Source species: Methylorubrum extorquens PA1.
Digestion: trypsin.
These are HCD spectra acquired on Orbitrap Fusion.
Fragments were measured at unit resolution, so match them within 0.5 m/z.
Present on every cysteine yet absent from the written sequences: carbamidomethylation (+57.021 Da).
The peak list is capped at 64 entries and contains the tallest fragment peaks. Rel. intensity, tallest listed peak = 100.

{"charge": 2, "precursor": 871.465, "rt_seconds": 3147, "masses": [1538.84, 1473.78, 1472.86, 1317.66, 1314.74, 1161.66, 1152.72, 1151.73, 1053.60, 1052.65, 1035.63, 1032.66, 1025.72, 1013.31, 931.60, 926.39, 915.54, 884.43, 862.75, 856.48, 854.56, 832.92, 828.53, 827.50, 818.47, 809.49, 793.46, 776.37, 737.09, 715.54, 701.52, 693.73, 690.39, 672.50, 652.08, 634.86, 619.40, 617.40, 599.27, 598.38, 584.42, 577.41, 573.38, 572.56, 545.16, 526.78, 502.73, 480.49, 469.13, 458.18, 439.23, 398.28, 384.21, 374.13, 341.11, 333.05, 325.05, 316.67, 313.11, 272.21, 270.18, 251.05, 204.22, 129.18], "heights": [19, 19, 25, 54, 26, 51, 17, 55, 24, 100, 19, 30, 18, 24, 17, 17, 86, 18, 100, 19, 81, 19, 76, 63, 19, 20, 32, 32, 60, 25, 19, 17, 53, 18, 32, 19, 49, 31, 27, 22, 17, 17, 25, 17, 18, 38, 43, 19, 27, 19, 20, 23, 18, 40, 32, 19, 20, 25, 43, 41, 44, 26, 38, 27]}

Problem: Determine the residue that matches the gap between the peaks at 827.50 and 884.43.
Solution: The peaks are 56.93 apart, matching glycine (G) with residue mass 57.02.

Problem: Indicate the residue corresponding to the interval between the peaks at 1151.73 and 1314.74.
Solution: It works out to 163.01, which fits tyrosine (Y) (residue mass 163.06).

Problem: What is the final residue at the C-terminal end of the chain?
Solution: Lysine (K).

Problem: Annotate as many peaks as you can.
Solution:
m/z 204.22: y2
m/z 374.13: y4
m/z 617.40: y6
m/z 915.54: y9
m/z 1052.65: y10
m/z 526.78: y10++
m/z 1151.73: y11
m/z 1314.74: y12
m/z 701.52: y13++
m/z 1472.86: y14
m/z 737.09: y14++
m/z 793.46: y15++
m/z 270.18: b3
m/z 690.39: b7
m/z 827.50: b8
m/z 884.43: b9
m/z 1538.84: b15
m/z 599.27: y6-H2O
m/z 1035.63: y10-NH3
m/z 573.38: b6-H2O
m/z 672.50: b7-H2O
m/z 809.49: b8-H2O
m/z 856.48: a9
m/z 129.18: a2 or y1-H2O
m/z 862.75: precursor-H2O++
m/z 1053.60: y10 isotope
m/z 1152.72: y11 isotope
m/z 1473.78: y14 isotope

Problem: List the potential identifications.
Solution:
1. GVIASYVHGQINEGLGK, probability 99%

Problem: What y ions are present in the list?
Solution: y2, y4, y6, y9, y10, y11, y12, y13, y14 and y15.

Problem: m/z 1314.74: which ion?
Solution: It is y12 at m/z 1314.74: the last 12 residues (YVHGQINEGLGK), charge 1+.

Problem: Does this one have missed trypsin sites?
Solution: None present.

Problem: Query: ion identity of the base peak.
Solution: m/z 862.75 is precursor-H2O++: the whole peptide after loss of water.